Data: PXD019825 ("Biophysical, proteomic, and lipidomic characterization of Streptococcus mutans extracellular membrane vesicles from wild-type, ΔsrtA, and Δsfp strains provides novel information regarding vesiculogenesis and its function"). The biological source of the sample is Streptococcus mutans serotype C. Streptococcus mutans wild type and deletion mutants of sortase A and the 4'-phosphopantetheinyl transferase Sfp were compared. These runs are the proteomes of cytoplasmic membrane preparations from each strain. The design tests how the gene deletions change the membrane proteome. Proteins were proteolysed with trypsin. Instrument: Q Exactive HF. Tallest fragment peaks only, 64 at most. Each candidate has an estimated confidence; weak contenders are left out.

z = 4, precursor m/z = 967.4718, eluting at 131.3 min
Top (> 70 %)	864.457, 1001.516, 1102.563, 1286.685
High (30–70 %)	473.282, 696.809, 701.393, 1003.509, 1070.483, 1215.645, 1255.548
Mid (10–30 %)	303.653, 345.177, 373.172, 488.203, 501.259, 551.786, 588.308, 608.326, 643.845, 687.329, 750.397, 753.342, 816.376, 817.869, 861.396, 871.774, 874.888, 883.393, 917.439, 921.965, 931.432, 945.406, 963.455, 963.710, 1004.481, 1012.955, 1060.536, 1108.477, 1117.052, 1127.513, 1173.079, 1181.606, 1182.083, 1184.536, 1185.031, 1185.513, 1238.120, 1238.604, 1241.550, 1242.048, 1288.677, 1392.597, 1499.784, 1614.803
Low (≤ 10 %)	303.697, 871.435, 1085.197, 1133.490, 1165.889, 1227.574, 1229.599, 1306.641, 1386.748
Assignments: 473.282 y4, 588.308 y5 +D, 701.393 y6 +I, 864.457 y7 +Y, 1001.516 y8 +H, 501.259 y8(2+), 1102.563 y9 +T, 551.786 y9(2+), 1215.645 y10 +L, 608.326 y10(2+), 1286.685 y11 +A, 643.845 y11(2+), 1499.784 y13 +NV, 750.397 y13(2+), 1614.803 y14 +D, 921.965 y16(2+) +DI, 1003.509 y17(2+) +Y, 1117.052 y19(2+) +NL, 1181.606 y20(2+) +E, 1238.120 y21(2+) +L, 1306.641 y22(2+) +H, 871.435 y22(3+), 373.172 b4, 488.203 b5 +D, 687.329 b7 +KA, 816.376 b8 +E, 945.406 b9 +E, 1108.477 b10 +Y, 1255.548 b11 +F, 1392.597 b12 +H, 696.809 b12(2+), 753.342 b13(2+) +L, 817.869 b14(2+) +E, 874.888 b15(2+) +N, 931.432 b16(2+) +L, 1012.955 b17(2+) +Y, 1070.483 b18(2+) +D, 1184.536 b20(2+) +ID, 1241.550 b21(2+) +N, 1173.079 y20-17(2+), 1229.599 y21-17(2+), 345.177 a4, 871.774 y22(3+) isotope, 1185.031 b20(2+) isotope, 1242.048 b21(2+) isotope
Best candidate: DSGIDKAEEYFHLENLYDIDNVALTHYIDNALR
Conf.: secure, 99%
Modified residues: none; Matched intensity: 84%; Backbone bonds with an ion: 25 of 32; Protein: Protein translocase subunit SecA (secA, Q8DSF0); Taxon: Streptococcus mutans; Precursor neutral mass: 3865.858 Da; Stretches of unproven order: D1-I4, K6-A7, N30-R33